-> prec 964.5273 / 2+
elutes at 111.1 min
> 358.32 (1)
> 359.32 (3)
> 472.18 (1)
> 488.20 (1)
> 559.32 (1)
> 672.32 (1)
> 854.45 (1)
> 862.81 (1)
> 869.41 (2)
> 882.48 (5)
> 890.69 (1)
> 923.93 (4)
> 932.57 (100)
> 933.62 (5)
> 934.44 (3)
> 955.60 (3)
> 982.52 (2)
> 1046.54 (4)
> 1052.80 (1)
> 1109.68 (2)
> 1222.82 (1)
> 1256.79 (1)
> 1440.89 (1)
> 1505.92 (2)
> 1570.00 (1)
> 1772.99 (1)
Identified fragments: b1 358.32; y3 359.32; y8 882.48; p-H2O++ 955.60; b8 1046.54; b10 1256.79; b12 1440.89; b13 1570.00
Best hit: (tmt)-QNSM(ox)LGGLPIAIEPSR
Chance of being right: 99%
Modified residues: a TMT 6/10/11-plex tag on the N-terminus and oxidation on M4 | Calculated mass: 1927.0400 Da | Mass error: +0.0 ppm | Matched intensity: 13% | Protein: Ribosome production factor 1 (PAPYR_6219, A0ABQ8UI52) | Location: 347-362 | Organism: Paratrimastix pyriformis | Neutral mass: 1927.040 Da

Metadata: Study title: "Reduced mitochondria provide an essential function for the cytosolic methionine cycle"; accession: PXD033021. Biological source: Paratrimastix pyriformis. Experimental condition: material: cells; tmt channels: differential centrifugation subcellular fractions (LOPIT). enzyme=trypsin. Run on Orbitrap Fusion, fragmented with CID. Fragment m/z values are accurate only to about 0.5.